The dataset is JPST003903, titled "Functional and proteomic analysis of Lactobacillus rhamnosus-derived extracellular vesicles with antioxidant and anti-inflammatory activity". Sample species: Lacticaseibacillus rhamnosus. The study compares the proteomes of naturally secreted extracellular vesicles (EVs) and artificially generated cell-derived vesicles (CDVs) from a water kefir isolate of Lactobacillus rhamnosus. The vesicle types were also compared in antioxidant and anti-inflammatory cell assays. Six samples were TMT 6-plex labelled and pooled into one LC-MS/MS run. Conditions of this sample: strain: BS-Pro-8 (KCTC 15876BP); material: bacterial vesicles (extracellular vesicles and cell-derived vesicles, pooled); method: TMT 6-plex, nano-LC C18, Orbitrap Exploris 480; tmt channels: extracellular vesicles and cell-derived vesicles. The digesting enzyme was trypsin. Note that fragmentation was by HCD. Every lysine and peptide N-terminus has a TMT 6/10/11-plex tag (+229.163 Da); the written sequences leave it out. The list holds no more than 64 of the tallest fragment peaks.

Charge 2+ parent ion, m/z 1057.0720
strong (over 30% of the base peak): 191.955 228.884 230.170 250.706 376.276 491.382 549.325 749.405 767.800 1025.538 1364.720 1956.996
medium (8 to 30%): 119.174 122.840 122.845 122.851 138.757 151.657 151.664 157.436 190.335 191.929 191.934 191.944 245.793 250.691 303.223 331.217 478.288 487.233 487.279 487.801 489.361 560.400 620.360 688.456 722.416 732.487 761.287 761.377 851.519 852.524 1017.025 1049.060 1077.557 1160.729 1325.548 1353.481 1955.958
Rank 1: TFAAEPTEADYQALK
Certainty: 99%
Modifications: only the fixed ones
Elemental formula: C90[13C]8H151N19[15N]2O30
Calculated mass: 2112.1145 Da
Intensity explained: 34%
Backbone bonds with an ion: 10 of 14
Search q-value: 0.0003
Protein: Glycine--tRNA ligase beta subunit (glyS, A0AAP8LWQ1)
Identified fragments: {"230.170": "whole tag", "303.223": "a1+", "331.217": "b1+", "376.276": "y1+", "478.288": "b2+", "489.361": "y2+", "549.325": "b3+", "560.400": "y3+", "620.360": "b4+", "688.456": "y4+", "749.405": "b5+", "851.519": "y5+", "1364.720": "y10+"}